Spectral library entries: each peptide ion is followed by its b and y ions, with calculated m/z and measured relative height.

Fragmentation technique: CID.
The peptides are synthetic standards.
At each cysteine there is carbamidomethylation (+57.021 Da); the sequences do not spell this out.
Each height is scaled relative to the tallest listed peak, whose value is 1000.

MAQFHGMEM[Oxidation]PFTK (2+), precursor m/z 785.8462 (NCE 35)
248.160 26 [y2]
331.143 68 [b3]
395.229 50 [y3]
402.170 20 [b7++]
450.204 17 [y7++]
478.212 70 [b4]
492.282 151 [y4]
540.209 58 [b9++]
547.244 68 [y9++]
615.271 232 [b5]
620.778 91 [y10++]
639.317 185 [y5]
662.270 560 [b11++]
672.292 210 [b6]
684.807 98 [y11++]
720.326 110 [y12++]
768.360 1000 [y6]
803.333 44 [b7]
899.400 68 [y7]
932.375 185 [b8]
956.422 375 [y8]
1079.411 225 [b9]
1093.480 229 [y9]
1176.464 52 [b10]
1240.549 53 [y10]
1323.532 101 [b11]
1368.608 48 [y11]
1424.580 42 [b12]

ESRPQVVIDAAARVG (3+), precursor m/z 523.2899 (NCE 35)
166.108 2 [y3++]
175.108 56 [y2]
187.095 14 [b3++]
217.082 7 [b2]
237.145 6 [y5++]
272.664 14 [y6++]
299.651 22 [b5++]
330.177 32 [y7++]
331.209 86 [y3]
349.185 29 [b6++]
373.183 12 [b3]
386.719 127 [y8++]
398.719 225 [b7++]
402.246 237 [y4]
436.253 38 [y9++]
455.261 334 [b8++]
470.236 61 [b4]
473.283 355 [y5]
485.788 580 [y10++]
512.775 97 [b9++]
544.320 134 [y6]
548.293 328 [b10++]
549.817 21 [y11++]
583.812 223 [b11++]
598.294 37 [b5]
598.343 37 [y12++]
619.330 115 [b12++]
659.347 304 [y7]
676.394 16 [y13++]
697.363 1000 [b6]
697.381 1000 [b13++]
746.915 59 [b14++]
772.431 95 [y8]
796.431 97 [b7]
871.500 17 [y9]
909.515 17 [b8]
970.568 2 [y10]
1024.542 3 [b9]
1095.579 2 [b10]
1166.616 1 [b11]

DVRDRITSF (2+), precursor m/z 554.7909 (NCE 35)
166.086 7 [y1]
215.103 2 [b2]
243.619 1 [b4++]
253.118 18 [y2]
312.179 1 [y5++]
321.670 12 [b5++]
354.166 4 [y3]
371.204 32 [b3]
378.212 2 [b6++]
428.735 9 [b7++]
447.743 25 [y7++]
467.250 3 [y4]
472.251 12 [b8++]
486.231 41 [b4]
497.277 1000 [y8++]
623.351 66 [y5]
642.332 3 [b5]
738.378 41 [y6]
755.416 1 [b6]
856.464 1 [b7]
894.479 1 [y7]
943.496 1 [b8]
993.548 1 [y8]

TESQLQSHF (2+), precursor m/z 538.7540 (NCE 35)
166.086 11 [y1]
231.098 343 [b2]
303.145 37 [y2]
316.164 1 [y5++]
318.130 35 [b3]
380.193 2 [y6++]
390.177 184 [y3]
423.709 101 [y7++]
446.188 48 [b4]
456.215 107 [b8++]
488.230 18 [y8++]
518.236 216 [y4]
559.272 96 [b5]
631.320 227 [y5]
687.331 60 [b6]
759.378 80 [y6]
774.363 11 [b7]
846.410 1000 [y7]
911.422 24 [b8]
975.453 6 [y8]